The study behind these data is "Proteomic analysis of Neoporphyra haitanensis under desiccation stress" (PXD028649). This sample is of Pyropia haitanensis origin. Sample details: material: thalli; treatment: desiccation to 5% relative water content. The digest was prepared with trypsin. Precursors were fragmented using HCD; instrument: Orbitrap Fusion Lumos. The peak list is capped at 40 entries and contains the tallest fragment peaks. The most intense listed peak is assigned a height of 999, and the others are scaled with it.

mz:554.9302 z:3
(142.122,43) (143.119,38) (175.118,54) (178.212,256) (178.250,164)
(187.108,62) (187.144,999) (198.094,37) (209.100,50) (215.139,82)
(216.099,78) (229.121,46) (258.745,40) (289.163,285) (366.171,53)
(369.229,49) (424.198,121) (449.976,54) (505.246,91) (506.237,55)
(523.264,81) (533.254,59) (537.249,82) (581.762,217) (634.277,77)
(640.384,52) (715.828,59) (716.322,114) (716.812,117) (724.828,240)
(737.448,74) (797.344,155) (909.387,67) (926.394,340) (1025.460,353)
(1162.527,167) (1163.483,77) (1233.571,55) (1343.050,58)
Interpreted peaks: 175.118 y1 | 289.163 y2 | 505.246 y4 | 634.277 y5 | 797.344 y6 | 926.394 y7 | 1025.460 y8 | 1162.527 y9 | 581.762 y9++ | 1233.571 y10 | 724.828 y12++ | 215.139 b2 | 715.828 y12-H2O++ | 716.322 y12-NH3++ | 187.144 a2 | 216.099 internal-NT | 229.121 internal-VE | 424.198 internal-NTAH
ID: TINTAHVEYETDNR (confidence 0.99)
Mods: none
Chemical formula: C69H107N21O27
Calculated monoisotopic mass: 1661.7645 Da
Cleavages seen: 10 of 13
Specificity: one end was not made by the enzyme
Residues whose order the peaks leave open: T1-I2, N3-T4, T11-D12